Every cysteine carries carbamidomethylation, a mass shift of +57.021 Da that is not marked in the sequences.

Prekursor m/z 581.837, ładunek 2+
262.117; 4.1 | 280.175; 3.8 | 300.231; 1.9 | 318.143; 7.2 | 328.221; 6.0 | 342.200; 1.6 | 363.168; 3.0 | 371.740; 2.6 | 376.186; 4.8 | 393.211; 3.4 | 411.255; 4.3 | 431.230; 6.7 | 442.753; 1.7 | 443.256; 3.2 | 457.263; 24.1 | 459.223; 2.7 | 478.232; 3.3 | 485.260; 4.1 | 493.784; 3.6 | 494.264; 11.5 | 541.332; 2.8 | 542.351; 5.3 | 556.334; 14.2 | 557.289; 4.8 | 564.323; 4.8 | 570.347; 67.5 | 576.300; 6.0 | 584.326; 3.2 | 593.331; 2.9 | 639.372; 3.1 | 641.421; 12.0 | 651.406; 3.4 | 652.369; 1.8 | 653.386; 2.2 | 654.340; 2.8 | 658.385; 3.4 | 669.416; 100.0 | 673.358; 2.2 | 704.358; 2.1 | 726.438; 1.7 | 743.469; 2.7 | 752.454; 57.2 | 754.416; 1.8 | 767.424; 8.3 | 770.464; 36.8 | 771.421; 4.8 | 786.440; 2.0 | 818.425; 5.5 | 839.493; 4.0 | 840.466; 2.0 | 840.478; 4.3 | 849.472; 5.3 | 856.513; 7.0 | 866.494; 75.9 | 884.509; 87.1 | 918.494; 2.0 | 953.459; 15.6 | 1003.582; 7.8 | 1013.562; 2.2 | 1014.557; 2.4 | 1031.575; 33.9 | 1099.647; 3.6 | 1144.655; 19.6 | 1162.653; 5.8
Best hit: LK[hydroxyisobutyryl]EIVTNFL (90%)
PTMs: hydroxyisobutyrylation on K2 | Chemical formula: C55H91N11O16 | Calculated monoisotopic mass: 1161.6645 Da | Explained intensity: 78% | Bond coverage: 7 of 8 | Protein: ATP synthase F(1) complex subunit alpha, mitochondrial (Atp5f1a, Q03265) | Precursor neutral mass: 1161.659 Da | Residues whose order the peaks leave open: L1-K2
Peaks accounted for:
m/z 669.42: b5
m/z 884.51: b7
m/z 866.49: b7-H2O
m/z 570.35: b4
m/z 752.45: b6-H2O
m/z 770.46: b6
m/z 1031.58: b8
m/z 457.26: b3
m/z 556.33: int(K[hydroxyisobutyryl]EIV)
m/z 641.42: a5
m/z 494.26: y4
m/z 1003.58: a8
m/z 856.51: a7
m/z 328.22: b2
m/z 576.30: y5-NH3
m/z 818.43: y7-NH3
m/z 542.35: a4
m/z 376.19: y3-NH3
m/z 262.12: int(NF)
m/z 393.21: y3
m/z 651.41: b5-H2O
m/z 593.33: y5
m/z 1014.56: b8-NH3
m/z 1013.56: b8-H2O
m/z 300.23: a2
m/z 442.75: b7++
m/z 342.20: int(EIV)

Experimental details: Derived from Mus musculus. Recorded for this sample: material: kidney. The protease used was trypsin. MS instrument: timsTOF Pro. These are deconvoluted peaks, so an ion of higher charge, the precursor included, can appear at its 1+ m/z.